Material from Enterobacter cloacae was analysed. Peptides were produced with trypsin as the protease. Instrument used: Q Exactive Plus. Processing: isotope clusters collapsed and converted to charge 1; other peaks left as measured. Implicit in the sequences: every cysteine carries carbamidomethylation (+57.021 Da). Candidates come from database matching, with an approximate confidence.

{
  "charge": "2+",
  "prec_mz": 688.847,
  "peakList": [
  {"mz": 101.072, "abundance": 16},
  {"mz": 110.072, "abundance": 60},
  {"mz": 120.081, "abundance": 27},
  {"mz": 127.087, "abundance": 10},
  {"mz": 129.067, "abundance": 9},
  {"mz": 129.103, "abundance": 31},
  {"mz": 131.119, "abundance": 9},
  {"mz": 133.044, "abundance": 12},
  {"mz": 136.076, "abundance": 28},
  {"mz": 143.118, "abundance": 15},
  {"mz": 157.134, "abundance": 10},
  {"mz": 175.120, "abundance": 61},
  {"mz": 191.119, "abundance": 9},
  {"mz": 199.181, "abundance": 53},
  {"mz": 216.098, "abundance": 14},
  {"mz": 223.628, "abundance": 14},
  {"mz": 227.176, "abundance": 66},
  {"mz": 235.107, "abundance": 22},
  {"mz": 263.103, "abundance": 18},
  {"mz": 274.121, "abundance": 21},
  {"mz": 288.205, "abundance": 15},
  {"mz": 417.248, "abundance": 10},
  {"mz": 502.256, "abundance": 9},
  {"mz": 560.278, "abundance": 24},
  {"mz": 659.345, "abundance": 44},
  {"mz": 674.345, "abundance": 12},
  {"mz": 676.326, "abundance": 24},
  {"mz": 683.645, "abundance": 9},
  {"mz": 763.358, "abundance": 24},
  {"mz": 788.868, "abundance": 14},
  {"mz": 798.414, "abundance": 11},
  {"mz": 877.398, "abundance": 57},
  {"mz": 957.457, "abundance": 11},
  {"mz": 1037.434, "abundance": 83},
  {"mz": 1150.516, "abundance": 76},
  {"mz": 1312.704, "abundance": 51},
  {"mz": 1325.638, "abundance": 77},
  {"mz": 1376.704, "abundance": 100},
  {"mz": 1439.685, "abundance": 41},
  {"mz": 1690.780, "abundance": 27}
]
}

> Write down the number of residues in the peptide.
12 residues long.

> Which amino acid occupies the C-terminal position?
R, that is, arginine.

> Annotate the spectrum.
- y1+, 175.120
- y3+, 417.248
- y6+, 676.326
- y7+, 763.358
- y8+, 877.398
- y9+, 1037.434
- y10+, 1150.516
- b2+, 227.176
- a2+, 199.181
- immonium C(cam), 133.044

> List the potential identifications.
ILLCNSGSDIER (0.99)